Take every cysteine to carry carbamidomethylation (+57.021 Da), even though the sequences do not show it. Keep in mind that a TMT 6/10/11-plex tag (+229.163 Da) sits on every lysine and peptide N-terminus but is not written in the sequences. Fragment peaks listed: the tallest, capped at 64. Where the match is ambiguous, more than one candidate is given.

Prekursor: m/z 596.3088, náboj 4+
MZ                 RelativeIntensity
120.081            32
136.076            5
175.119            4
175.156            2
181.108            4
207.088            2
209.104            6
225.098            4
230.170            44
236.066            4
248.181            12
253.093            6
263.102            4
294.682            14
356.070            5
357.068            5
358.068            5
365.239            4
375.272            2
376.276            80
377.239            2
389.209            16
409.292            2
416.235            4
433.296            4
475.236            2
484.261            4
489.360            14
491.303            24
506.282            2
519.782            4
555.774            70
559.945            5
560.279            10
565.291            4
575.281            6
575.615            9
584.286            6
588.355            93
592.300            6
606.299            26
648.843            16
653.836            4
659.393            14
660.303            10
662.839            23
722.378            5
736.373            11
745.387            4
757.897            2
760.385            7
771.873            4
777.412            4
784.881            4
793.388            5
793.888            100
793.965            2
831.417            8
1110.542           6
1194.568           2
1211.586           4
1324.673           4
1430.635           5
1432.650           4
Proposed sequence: FERDAFDTLFDHAPDK
Posterior probability: 99%
PTMs: only the fixed ones; Matched intensity: 78%; Cleavages seen: 12 of 15; Protein match: Beta-parvin (PARVB, Q9HBI1); Position in protein: 237-252; Taxon: Homo sapiens; Stretches of unproven order: R3-D4, A5-D7
Assigned peaks:
376.276  y1
491.303  y2
588.355  y3
294.682  y3(2+)
659.393  y4
377.239  b1
506.282  b2
777.412  b4
389.209  b4(2+)
1110.542  b7
555.774  b7(2+)
1211.586  b8
606.299  b8(2+)
1324.673  b9
662.839  b9(2+)
736.373  b10(2+)
793.888  b11(2+)
575.281  b12(3+)
760.385  b4-17
831.417  b5-17
1194.568  b8-17
653.836  b9-18(2+)
784.881  b11-18(2+)
181.108  int HA-28
209.104  int HA
225.098  int DH-28
253.093  int DH
263.102  int FD
120.081  F immonium
230.170  whole tag
575.615  b12(3+) M+1

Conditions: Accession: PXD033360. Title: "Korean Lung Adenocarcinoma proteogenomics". The sample derives from Homo sapiens. enzyme=trypsin. The spectra come from Q Exactive, and fragmentation was by HCD.